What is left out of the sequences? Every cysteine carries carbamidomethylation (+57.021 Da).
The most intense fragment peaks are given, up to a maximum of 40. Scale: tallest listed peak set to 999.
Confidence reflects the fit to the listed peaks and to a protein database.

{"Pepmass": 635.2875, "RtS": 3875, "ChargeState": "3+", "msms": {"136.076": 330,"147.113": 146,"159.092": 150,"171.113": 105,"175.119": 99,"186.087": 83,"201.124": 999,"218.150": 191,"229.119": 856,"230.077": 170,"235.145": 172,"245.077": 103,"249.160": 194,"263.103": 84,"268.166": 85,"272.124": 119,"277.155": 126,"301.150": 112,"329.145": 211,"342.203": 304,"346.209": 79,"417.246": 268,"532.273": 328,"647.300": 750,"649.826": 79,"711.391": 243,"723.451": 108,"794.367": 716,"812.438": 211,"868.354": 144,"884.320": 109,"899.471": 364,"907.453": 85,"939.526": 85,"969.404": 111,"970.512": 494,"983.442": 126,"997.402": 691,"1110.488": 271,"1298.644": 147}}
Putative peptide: LGWSHGDDELFDDAQAK (prob. 0.99)
Chemical formula: C83H118N22O30; Calculated monoisotopic mass: 1902.8384 Da; Error: +1.2 ppm; Intensity explained: 52%; Cleavages seen: 10 of 16; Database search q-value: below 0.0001; Organism: Paracoccus denitrificans; Measured neutral mass: 1902.841 Da
Peaks accounted for:
mz,ion
147.113,y1
159.092,immonium W
171.113,b2
201.124,y2-NH3
218.150,y2
245.077,internal DE
263.103,internal FD
346.209,y3
417.246,y4
532.273,y5
647.300,y6
794.367,y7
868.354,b8
907.453,y8
969.404,a9
997.402,b9
1110.488,b10
Likely interfering peptide: DLLYVDGGVASTGTAGHLR, 3+, precursor 634.66. Ions: y1 175.119, b2 229.119, b3 342.203, y7 711.391, y8 812.438, y9 899.471, y10 970.512, y14 1298.644

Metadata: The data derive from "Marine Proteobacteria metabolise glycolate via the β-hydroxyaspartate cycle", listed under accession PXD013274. Species of origin: Paracoccus denitrificans PD1222. Sample conditions: strain: PD1222; material: cells; time: mid-exponential phase; extract: SDS lysate, tryptic peptides (SP3). The protein sample was treated with trypsin for digestion. Note that the instrument was Q Exactive.